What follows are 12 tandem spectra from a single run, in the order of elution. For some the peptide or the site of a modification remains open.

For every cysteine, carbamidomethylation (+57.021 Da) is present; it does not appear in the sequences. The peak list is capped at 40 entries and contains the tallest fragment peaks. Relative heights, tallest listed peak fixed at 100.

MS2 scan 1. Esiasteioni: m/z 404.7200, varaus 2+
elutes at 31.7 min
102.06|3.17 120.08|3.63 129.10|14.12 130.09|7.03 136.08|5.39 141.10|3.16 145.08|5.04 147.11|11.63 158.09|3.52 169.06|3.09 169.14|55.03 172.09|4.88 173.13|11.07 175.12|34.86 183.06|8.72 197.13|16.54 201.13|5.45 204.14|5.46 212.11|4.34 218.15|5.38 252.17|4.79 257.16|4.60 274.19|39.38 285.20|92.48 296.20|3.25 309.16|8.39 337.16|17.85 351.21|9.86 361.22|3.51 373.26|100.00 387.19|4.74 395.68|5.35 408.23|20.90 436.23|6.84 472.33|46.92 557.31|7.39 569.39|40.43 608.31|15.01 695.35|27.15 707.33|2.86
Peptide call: ISGAEFGK - probable
Protein match: Sugar O-acetyltransferase (CNY62_03620, A0A1D2LN55); Protein's organism: Brochothrix thermosphacta; Observed mass: 807.425 Da; Residues whose order the peaks leave open: G3-E5
Matched peaks:
| m/z | ion |
|---|---|
| 695.35 | y7 |
| 608.31 | y6 |
| 129.10 | y1-H2O |
| 147.11 | y1 |
| 173.13 | a2 |
| 351.21 | y3 |
| 130.09 | y1-NH3 |
| 204.14 | y2 |
| 201.13 | b2 |
| 120.08 | immonium F |
| 102.06 | immonium E |

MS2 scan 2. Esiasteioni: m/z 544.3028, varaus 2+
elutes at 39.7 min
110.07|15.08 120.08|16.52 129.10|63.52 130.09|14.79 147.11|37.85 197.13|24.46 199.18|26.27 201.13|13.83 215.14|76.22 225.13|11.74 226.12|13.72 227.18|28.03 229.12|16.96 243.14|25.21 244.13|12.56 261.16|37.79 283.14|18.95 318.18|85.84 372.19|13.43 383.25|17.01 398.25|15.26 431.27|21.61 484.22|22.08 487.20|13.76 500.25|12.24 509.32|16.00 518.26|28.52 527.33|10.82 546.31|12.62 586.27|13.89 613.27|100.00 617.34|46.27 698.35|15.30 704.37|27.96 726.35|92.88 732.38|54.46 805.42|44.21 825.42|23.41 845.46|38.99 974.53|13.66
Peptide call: ELLDAYHVK - confident
Protein match: DNA polymerase I (polA, A0A1D2LXK9); Protein's organism: Brochothrix thermosphacta; Observed mass: 1086.591 Da; Residues whose order the peaks leave open: E1-L2, H7-V8
Matched peaks:
| m/z | ion |
|---|---|
| 215.14 | a2 |
| 129.10 | y1-H2O |
| 732.38 | y6 |
| 617.34 | y5 |
| 845.46 | y7 |
| 147.11 | y1 |
| 243.14 | b2 |
| 383.25 | y3 |
| 110.07 | immonium H |
| 130.09 | y1-NH3 |
| 487.20 | internal-DAYH |
| 546.31 | y4 |
| 225.13 | b2-H2O |

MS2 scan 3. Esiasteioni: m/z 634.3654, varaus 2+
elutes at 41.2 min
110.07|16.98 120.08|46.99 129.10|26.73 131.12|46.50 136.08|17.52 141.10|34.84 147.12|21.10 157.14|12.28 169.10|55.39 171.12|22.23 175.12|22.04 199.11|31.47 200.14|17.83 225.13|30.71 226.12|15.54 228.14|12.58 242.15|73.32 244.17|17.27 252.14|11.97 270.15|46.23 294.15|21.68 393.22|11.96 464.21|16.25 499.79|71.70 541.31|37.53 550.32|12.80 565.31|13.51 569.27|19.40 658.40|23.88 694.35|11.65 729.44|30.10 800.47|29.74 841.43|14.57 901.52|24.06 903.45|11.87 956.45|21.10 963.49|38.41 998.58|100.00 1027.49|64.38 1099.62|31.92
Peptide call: APTPTAAAEIAVR - confident
Protein match: Exodeoxyribonuclease 7 large subunit (xseA, A0A291KHF5); Protein's organism: Brochothrix thermosphacta; Observed mass: 1266.716 Da; Residues whose order the peaks leave open: A1-P2, A8-V12
Matched peaks:
| m/z | ion |
|---|---|
| 998.58 | y10 |
| 242.15 | a3 |
| 499.79 | y10(2+) |
| 169.10 | b2 |
| 270.15 | b3 |
| 541.31 | y11-H2O(2+) |
| 141.10 | a2 |
| 1099.62 | y11 |
| 199.11 | internal-PT |
| 729.44 | y7 |
| 800.47 | y8 |
| 901.52 | y9 |
| 658.40 | y6 |
| 171.12 | internal-AV |
| 175.12 | y1 |
| 550.32 | y11(2+) |
| 252.14 | b3-H2O |
Probable second peptide in the scan: LQADFETAVM[Oxidation]K (2+, m/z 634.82): y1 147.12, y2 294.15, y3 393.22, y5 565.31, y6 694.35, y8 956.45, y9 1027.49

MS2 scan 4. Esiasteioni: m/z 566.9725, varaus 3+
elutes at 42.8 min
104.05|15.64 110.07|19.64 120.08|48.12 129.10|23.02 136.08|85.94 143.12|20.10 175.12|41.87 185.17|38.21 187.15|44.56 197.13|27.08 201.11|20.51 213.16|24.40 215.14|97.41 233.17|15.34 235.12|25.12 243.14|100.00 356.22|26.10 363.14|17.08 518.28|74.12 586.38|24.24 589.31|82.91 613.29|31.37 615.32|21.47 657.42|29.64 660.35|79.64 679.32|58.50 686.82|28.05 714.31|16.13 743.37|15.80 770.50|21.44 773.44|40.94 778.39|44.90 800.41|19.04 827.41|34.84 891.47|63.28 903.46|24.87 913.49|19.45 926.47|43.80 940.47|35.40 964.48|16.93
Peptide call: MPNHYAIVLAAGQGTR - probable
Protein match: Bifunctional protein GlmU (glmU, A0A1D2LGS4); Protein's organism: Brochothrix thermosphacta; Observed mass: 1697.896 Da; Residues whose order the peaks leave open: M1-A6, I7-V8, G12-T15
Matched peaks:
| m/z | ion |
|---|---|
| 136.08 | immonium Y |
| 589.31 | y6 |
| 660.35 | y7 |
| 518.28 | y5 |
| 926.47 | b8 |
| 175.12 | y1 |
| 773.44 | y8 |
| 201.11 | a2 |
| 110.07 | immonium H |
| 714.31 | b6 |
| 104.05 | immonium M |

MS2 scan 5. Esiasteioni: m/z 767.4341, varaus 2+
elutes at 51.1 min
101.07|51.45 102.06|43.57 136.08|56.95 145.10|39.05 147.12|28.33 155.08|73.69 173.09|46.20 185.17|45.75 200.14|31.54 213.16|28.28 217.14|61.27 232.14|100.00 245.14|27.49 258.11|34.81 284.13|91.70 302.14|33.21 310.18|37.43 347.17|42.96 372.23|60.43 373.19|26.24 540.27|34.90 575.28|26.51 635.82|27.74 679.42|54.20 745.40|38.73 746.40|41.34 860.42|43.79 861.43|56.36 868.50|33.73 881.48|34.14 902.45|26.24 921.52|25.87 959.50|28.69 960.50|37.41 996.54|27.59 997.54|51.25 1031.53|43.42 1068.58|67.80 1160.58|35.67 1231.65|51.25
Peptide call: IVWDVGGQPPIPAGK - probable
Protein match: Ferredoxin--NADP reductase (BTBSAS_10012, A0A1D2KSF8); Protein's organism: Brochothrix thermosphacta; Observed mass: 1532.854 Da; Residues whose order the peaks leave open: I1-V2, W3-V5, G6-Q8, P9-I11, P12-G14
Matched peaks:
| m/z | ion |
|---|---|
| 372.23 | y4 |
| 679.42 | y7 |
| 101.07 | immonium Q |
| 185.17 | a2 |
| 147.12 | y1 |
| 213.16 | b2 |
| 921.52 | y10 |

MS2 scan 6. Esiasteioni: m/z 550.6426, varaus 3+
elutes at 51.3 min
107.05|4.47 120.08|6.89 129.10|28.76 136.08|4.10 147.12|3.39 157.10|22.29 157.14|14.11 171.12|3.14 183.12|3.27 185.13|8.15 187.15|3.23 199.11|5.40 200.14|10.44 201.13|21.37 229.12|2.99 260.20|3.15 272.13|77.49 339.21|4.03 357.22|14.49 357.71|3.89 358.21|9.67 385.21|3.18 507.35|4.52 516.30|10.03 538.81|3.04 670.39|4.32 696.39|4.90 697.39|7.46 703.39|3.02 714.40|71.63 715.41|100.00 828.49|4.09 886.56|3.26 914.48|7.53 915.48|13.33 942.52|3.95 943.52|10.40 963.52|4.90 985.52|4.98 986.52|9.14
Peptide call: NLQAFLTDETLTKR - possible
Observed mass: 1648.906 Da
Matched peaks:
| m/z | ion |
|---|---|
| 200.14 | a2 |
| 120.08 | immonium F |
| 963.52 | y8 |
| 538.81 | y9(2+) |

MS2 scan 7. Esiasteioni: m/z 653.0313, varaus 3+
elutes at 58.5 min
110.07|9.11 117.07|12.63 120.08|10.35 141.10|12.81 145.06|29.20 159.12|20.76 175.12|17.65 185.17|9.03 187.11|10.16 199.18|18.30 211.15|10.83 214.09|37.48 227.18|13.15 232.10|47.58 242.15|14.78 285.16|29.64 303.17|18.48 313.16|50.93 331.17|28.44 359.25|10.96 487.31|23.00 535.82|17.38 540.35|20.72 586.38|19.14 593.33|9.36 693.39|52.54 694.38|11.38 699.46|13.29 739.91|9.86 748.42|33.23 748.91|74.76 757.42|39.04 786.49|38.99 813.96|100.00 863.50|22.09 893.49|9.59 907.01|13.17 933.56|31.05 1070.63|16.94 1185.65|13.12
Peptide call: SGSVIQSLDHFSLVQAIR - confident
Observed mass: 1956.072 Da; Residues whose order the peaks leave open: S1-G2, S7-L8, A16-I17
Matched peaks:
| m/z | ion |
|---|---|
| 813.96 | y14(2+) |
| 748.91 | y13-NH3(2+) |
| 693.39 | y12(2+) |
| 313.16 | b4-H2O |
| 232.10 | b3 |
| 757.42 | y13(2+) |
| 786.49 | y7 |
| 214.09 | b3-H2O |
| 748.42 | y13-H2O(2+) |
| 933.56 | y8 |
| 145.06 | b2 |
| 331.17 | b4 |
| 487.31 | y4 |
| 863.50 | y15(2+) |
| 159.12 | internal-SV-CO |
| 586.38 | y5 |
| 303.17 | a4 |
| 175.12 | y1 |
| 535.82 | y9(2+) |
| 1070.63 | y9 |
| 242.15 | internal-IQ |
| 699.46 | y6 |
| 907.01 | y16(2+) |
| 1185.65 | y10 |
| 117.07 | a2 |
| 359.25 | y3 |
| 120.08 | immonium F |
| 187.11 | internal-SV |
| 593.33 | y10(2+) |
| 110.07 | immonium H |

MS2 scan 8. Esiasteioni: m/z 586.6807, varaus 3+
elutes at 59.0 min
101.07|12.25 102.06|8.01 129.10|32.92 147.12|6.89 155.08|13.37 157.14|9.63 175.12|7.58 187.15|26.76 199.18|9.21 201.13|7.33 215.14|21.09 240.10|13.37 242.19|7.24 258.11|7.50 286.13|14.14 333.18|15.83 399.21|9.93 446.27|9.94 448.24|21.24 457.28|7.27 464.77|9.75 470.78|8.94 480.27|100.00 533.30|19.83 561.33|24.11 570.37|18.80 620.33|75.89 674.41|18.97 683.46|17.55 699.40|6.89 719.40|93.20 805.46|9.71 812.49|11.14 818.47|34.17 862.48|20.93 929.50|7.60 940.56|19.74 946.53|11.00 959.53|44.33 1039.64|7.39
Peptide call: IKQSLIEQVVSSLGEK - confident
Protein match: Endonuclease MutS2 (mutSB, A0A1D2L830); Protein's organism: Brochothrix thermosphacta; Observed mass: 1757.020 Da; Residues whose order the peaks leave open: I1-K2, Q3-S4, G14-E15
Matched peaks:
| m/z | ion |
|---|---|
| 719.40 | y7 |
| 620.33 | y6 |
| 818.47 | y8 |
| 129.10 | y1-H2O |
| 533.30 | y5 |
| 940.56 | b8 |
| 570.37 | b5 |
| 683.46 | b6 |
| 333.18 | y3 |
| 240.10 | internal-EQ-H2O |
| 101.07 | immonium Q |
| 812.49 | b7 |
| 946.53 | y9 |
| 446.27 | y4 |
| 464.77 | y9-H2O(2+) |
| 470.78 | b8(2+) |
| 102.06 | immonium E |
| 929.50 | y9-NH3 |
| 258.11 | internal-EQ |
| 1039.64 | b9 |
| 201.13 | internal-SL |
| 457.28 | b4 |
| 242.19 | b2 |
| 147.12 | y1 |
Probable second peptide in the scan: ITPGMLLAAMR (2+, m/z 587.34): y1 175.12, b2 215.14, y4 448.24, y5 561.33, y6 674.41, y7 805.46, y8 862.48, y9 959.53

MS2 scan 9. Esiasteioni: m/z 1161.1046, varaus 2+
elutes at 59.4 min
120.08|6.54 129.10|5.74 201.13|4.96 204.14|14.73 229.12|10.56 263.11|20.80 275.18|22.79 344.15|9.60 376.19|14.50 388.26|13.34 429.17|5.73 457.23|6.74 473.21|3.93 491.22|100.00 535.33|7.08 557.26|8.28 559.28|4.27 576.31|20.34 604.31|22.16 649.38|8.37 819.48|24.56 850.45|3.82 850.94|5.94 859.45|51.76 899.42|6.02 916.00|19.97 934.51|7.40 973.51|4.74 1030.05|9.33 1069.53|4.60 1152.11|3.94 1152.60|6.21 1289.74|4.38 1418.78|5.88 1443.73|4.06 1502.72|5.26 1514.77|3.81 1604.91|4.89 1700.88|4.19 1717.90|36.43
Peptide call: FDIDIPSDEKNLDGLNFLAGK - confident
Protein match: Glucose-6-phosphate isomerase (pgi, A0A1D2LA04); Protein's organism: Brochothrix thermosphacta; Observed mass: 2320.195 Da; Residues whose order the peaks leave open: F1-D2, P6-D8, K10-L12, G14-L15, G20-K21
Matched peaks:
| m/z | ion |
|---|---|
| 491.22 | b4 |
| 859.45 | y16(2+) |
| 1717.90 | y16 |
| 819.48 | y8 |
| 275.18 | y3 |
| 604.31 | b5 |
| 263.11 | b2 |
| 576.31 | a5 |
| 916.00 | y17(2+) |
| 204.14 | y2 |
| 376.19 | b3 |
| 388.26 | y4 |
| 229.12 | internal-DI |
| 344.15 | internal-DID |
| 1030.05 | y19(2+) |
| 649.38 | y6 |
| 557.26 | internal-PSDEK |
| 934.51 | y9 |
| 535.33 | y5 |
| 457.23 | internal-DIDI |
| 120.08 | immonium F |
| 1152.60 | p-NH3(2+) |
| 850.94 | y16-NH3(2+) |
| 1418.78 | y13 |
| 129.10 | y1-H2O |
| 429.17 | internal-PSDE |
| 1502.72 | b13 |
| 201.13 | internal-DI-CO |
| 973.51 | y18(2+) |
| 1289.74 | y12 |
| 1700.88 | y16-NH3 |
| 473.21 | b4-H2O |
| 850.45 | y16-H2O(2+) |

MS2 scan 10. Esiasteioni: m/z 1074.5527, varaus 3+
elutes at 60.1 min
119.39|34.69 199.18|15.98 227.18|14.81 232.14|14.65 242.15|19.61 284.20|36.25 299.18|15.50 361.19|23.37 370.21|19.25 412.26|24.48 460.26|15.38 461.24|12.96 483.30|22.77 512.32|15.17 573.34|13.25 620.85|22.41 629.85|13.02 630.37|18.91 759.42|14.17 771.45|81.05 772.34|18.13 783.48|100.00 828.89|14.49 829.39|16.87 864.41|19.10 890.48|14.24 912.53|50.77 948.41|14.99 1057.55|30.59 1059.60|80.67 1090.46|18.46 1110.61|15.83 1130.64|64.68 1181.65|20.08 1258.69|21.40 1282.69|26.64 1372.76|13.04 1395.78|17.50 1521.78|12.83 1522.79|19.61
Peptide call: AYATHEGDTGSPEVQIAVLTADINSLNGHLK - possible
Observed mass: 3220.636 Da
Matched peaks:
| m/z | ion |
|---|---|
| 1282.69 | y12 |
| 864.41 | b17(2+) |
| 1090.46 | b11 |
| 772.34 | b15(2+) |
| 1395.78 | y13 |
| 829.39 | b16(2+)+i |
| 1110.61 | y10 |
| 828.89 | b16(2+) |

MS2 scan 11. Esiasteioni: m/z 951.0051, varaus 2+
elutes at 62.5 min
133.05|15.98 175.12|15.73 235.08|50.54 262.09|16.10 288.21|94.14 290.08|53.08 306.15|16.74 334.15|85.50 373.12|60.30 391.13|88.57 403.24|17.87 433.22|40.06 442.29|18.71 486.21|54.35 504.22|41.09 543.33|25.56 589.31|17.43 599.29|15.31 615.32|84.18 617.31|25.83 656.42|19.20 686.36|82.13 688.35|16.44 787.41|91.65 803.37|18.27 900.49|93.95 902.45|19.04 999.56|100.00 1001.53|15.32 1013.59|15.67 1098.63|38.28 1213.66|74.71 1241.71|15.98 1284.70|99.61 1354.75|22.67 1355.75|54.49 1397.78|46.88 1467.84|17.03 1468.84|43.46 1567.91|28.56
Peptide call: CETLLADVVLTAPDDLR - confident
Observed mass: 1899.996 Da; Residues whose order the peaks leave open: C1-E2, P13-D14
Matched peaks:
| m/z | ion |
|---|---|
| 999.56 | y9 |
| 1284.70 | y12 |
| 288.21 | y2 |
| 900.49 | y8 |
| 787.41 | y7 |
| 391.13 | b3 |
| 615.32 | y5 |
| 686.36 | y6 |
| 1213.66 | y11 |
| 373.12 | b3-H2O |
| 486.21 | b4-H2O |
| 290.08 | b2 |
| 1397.78 | y13 |
| 504.22 | b4 |
| 1098.63 | y10 |
| 617.31 | b5 |
| 902.45 | b8 |
| 803.37 | b7 |
| 403.24 | y3 |
| 589.31 | a5 |
| 688.35 | b6 |
| 262.09 | a2 |
| 133.05 | a1 |
| 175.12 | y1 |
| 599.29 | b5-H2O |
Probable second peptide in the scan: M[Oxidation]SVVINDLNEIITGPLR (2+, m/z 950.53): b2 235.08, b3 334.15, b4 433.22, y4 442.29, y5 543.33, y6 656.42, y12 1354.75, y13 1467.84

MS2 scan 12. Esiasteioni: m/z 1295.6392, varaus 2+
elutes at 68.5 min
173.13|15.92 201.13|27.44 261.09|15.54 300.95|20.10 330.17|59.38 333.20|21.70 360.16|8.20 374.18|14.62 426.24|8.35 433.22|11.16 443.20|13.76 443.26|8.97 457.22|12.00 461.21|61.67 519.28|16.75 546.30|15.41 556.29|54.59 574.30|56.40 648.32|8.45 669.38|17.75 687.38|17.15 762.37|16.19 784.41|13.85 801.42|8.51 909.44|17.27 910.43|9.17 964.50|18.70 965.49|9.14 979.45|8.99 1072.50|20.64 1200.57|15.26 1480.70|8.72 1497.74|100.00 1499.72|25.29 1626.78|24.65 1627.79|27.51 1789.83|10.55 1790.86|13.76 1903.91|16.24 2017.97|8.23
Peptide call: TVEMLINYEPSLQYFNEWWK - confident
Protein match: Glucose-6-phosphate isomerase (pgi, A0A1D2LA04); Protein's organism: Brochothrix thermosphacta; Observed mass: 2589.264 Da; Residues whose order the peaks leave open: T1-V2, P10-L12, W19-K20
Matched peaks:
| m/z | ion |
|---|---|
| 1497.74 | y11 |
| 461.21 | b4 |
| 330.17 | b3 |
| 574.30 | b5 |
| 556.29 | b5-H2O |
| 1627.79 | y12+i |
| 201.13 | b2 |
| 1626.78 | y12 |
| 333.20 | y2 |
| 1072.50 | y7 |
| 964.50 | b8 |
| 669.38 | b6-H2O |
| 909.44 | y6 |
| 687.38 | b6 |
| 519.28 | y3 |
| 762.37 | y5 |
| 173.13 | a2 |
| 261.09 | internal-EM |
| 546.30 | a5 |
| 1200.57 | y8 |
| 374.18 | internal-EML |
| 443.20 | b4-H2O |
| 433.22 | a4 |
| 1789.83 | y13 |
| 1480.70 | y11-NH3 |
| 801.42 | b7 |
| 648.32 | y4 |
| 426.24 | internal-PSLQ |
| 360.16 | internal-VEM |

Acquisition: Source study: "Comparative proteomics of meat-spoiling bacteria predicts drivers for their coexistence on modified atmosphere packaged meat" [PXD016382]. Sample details: material: bacterial cells; medium: meat simulation medium; time: exponential growth phase. Protease for the digest: trypsin. The instrument was Q Exactive HF-X, and the fragmentation method was HCD.